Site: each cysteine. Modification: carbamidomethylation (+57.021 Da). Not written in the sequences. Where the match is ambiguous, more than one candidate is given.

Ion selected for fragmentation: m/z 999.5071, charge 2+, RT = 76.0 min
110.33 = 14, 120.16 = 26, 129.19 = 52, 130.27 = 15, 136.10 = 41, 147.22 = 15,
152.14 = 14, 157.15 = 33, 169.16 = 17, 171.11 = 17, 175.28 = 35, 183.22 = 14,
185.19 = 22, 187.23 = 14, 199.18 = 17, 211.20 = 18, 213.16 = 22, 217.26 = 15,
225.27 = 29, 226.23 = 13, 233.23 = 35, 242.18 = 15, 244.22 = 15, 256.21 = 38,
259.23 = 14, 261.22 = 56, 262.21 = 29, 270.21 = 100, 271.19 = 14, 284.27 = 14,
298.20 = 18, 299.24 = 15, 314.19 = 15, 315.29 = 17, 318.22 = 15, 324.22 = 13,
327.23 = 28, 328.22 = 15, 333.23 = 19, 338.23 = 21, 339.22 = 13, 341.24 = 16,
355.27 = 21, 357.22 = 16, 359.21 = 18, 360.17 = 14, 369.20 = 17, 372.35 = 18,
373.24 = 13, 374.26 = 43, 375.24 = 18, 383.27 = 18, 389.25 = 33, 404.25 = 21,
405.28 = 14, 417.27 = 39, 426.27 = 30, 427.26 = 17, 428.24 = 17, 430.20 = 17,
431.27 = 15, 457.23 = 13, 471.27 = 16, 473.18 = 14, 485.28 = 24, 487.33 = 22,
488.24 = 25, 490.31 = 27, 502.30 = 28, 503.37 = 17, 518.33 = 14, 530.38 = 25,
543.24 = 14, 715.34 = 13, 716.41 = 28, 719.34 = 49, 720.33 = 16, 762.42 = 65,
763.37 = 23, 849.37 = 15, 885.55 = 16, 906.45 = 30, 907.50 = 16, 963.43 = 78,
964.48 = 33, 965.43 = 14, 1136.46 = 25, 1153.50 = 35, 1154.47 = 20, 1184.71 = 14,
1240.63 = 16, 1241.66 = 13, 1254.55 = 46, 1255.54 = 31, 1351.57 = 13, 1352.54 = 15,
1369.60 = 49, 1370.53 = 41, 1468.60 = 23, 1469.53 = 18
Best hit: GVLFLVDTW[+3.9949]GGSPFNAASR - fairly high, 90%
PTMs: oxidation to kynurenine on W9
Monoisotopic mass: 1997.0007 Da
Precursor error: -0.5 ppm
Cleavages seen: 16 of 18
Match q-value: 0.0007
Source protein: PTS system mannose-specific EIIAB component (manX, P69799)
Location: 61-79
Species: Escherichia coli
Order not fixed by the main ion series: G1-V2, P13-F14
Peaks accounted for:
ion	m/z
y1	175.28
y2	262.21
y3	333.23
y4	404.25
y5	518.33
y7	762.42
y8	849.37
y9	906.45
y10	963.43
y11	1153.50
y12	1254.55
y13	1369.60
y14	1468.60
b2	157.15
b3	270.21
b4	417.27
b5	530.38
y13-H2O	1351.57
a2	129.19
a3	242.18
a4	389.25
a5	502.30
a7	716.41
imm. F	120.16
y7+i	763.37
y9+i	907.50
y10+i	964.48
y11+i	1154.47
y12+i	1255.54
y13+i	1370.53
y14+i	1469.53

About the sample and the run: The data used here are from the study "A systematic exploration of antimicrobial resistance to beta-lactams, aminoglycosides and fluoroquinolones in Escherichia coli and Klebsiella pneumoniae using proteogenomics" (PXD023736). Species sampled: Escherichia coli. The sample: material: cell pellet; medium: Mueller-Hinton II broth; time: overnight culture. Proteins were subjected to digestion with trypsin. Fragmentation: HCD; instrument: Orbitrap Fusion Lumos. The fragment scans are low resolution (about ±0.5 m/z).